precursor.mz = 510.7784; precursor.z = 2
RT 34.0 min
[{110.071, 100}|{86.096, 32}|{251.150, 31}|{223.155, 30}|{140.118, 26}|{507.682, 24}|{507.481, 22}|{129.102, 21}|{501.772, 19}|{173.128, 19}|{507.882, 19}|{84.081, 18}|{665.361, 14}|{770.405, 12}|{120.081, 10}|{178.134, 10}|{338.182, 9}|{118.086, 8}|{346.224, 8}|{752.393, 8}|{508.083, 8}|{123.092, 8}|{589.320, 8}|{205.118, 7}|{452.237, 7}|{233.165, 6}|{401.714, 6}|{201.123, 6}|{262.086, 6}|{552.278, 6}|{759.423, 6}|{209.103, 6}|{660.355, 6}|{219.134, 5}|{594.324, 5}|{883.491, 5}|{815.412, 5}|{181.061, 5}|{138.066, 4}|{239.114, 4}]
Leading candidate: HLITEAHTV
Match confidence: secure
PTMs: none
Monoisotopic mass: 1019.5400 Da
Mass error: +2.2 ppm
Explained intensity: 57%
From protein: FHF complex subunit HOOK-interacting protein 2B (FHIP2B, Q86V87)
Position in protein: 351-359
Measured neutral mass: 1019.542 Da
Interpreted peaks:
imm L/I	86.096
imm H	110.071
y1+	118.086
y2-H2O+	201.123
int. AH	209.103
y2+	219.134
a2+	223.155
int. HT	239.114
b2+	251.150
y3-H2O+	338.182
b3-H2O+	346.224
b7++	401.714
b8++	452.237
parent-H2O++	501.772
b5+	594.324
b6+	665.361
y7-H2O+	752.393
y7+	770.405
y8+	883.491

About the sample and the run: The specimen is from Homo sapiens. Sample conditions: run type: fraction series; strain: SK-N-MC expressing HLA-A*02:01; material: cells; health: Ewing sarcoma; treatment: interferon gamma; dose: 100 IU/mL; time: 24 h; extract: HLA class I peptides (bb7.2 immunoprecipitation); fraction: 4. Take into account that no protease digestion was applied to these peptides. Spectra were recorded on Orbitrap Fusion using HCD fragmentation.